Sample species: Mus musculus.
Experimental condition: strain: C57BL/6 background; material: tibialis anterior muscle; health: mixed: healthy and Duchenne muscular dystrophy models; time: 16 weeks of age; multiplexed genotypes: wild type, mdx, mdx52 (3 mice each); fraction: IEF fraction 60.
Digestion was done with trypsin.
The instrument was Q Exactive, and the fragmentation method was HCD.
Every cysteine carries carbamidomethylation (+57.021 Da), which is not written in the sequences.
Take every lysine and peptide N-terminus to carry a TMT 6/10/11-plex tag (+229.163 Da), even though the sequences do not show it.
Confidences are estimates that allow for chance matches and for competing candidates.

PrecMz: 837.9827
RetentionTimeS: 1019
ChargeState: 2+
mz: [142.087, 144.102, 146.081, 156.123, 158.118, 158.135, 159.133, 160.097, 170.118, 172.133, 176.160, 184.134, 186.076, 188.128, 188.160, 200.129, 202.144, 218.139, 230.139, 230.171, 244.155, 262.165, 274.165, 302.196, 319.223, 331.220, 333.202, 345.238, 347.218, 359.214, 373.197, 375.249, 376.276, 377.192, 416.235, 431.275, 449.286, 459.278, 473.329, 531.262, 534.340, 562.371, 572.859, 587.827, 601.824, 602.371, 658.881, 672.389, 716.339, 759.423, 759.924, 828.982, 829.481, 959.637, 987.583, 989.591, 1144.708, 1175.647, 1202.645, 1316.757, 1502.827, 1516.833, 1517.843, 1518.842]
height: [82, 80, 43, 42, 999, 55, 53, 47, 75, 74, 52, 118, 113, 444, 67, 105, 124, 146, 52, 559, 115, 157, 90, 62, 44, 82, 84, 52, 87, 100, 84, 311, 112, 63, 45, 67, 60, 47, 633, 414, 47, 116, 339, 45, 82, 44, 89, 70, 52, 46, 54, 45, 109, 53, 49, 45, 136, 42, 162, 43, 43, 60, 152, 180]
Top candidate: EGDGQKEPK [very high]
Modified residues: only the fixed ones
Theoretical neutral mass: 1673.9557 Da
Mass error: -2.9 ppm
Explained intensity: 38%
Backbone bonds with an ion: 7 of 8
Taxon: Mus musculus
Measured neutral mass: 1673.951 Da
Residues whose order the peaks leave open: G4-Q5
Fragment ions: 230.171 -> whole tag; 331.220 -> a1; 359.214 -> b1; 376.276 -> y1; 416.235 -> b2; 473.329 -> y2; 531.262 -> b3; 572.859 -> y6++; 601.824 -> b7++; 602.371 -> y3; 658.881 -> y8++; 672.389 -> internal GQKE; 716.339 -> b5; 828.982 -> precursor-H2O++; 959.637 -> y4; 1144.708 -> y6; 1202.645 -> b7; 1316.757 -> y8